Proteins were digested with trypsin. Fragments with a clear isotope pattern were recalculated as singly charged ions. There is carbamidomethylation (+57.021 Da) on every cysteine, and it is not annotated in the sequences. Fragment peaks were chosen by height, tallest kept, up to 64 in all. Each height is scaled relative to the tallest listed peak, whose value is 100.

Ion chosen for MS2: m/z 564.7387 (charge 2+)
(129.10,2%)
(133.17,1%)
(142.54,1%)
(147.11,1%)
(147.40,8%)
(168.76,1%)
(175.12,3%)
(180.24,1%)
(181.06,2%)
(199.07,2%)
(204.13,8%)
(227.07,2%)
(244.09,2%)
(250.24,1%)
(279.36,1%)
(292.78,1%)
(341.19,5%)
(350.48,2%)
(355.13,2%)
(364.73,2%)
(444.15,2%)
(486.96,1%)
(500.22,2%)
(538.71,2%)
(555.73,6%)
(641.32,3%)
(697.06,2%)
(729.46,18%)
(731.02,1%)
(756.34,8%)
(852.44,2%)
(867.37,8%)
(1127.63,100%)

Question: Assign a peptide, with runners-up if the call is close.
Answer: EDQDNWHGK
Chance of being right: 99%

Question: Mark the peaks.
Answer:
ion	m/z
y1 +K	147.11
y2 +G	204.13
y3 +H	341.19
y5 +NW	641.32
y6 +D	756.34
y8(2+) +DQ	500.22
y1-18	129.10
y7-17	867.37
b2-18	227.07
b3-18	355.13
precursor-18(2+)	555.73

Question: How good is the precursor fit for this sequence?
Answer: Calculated m/z 564.7389 implies an error of -0.3 ppm.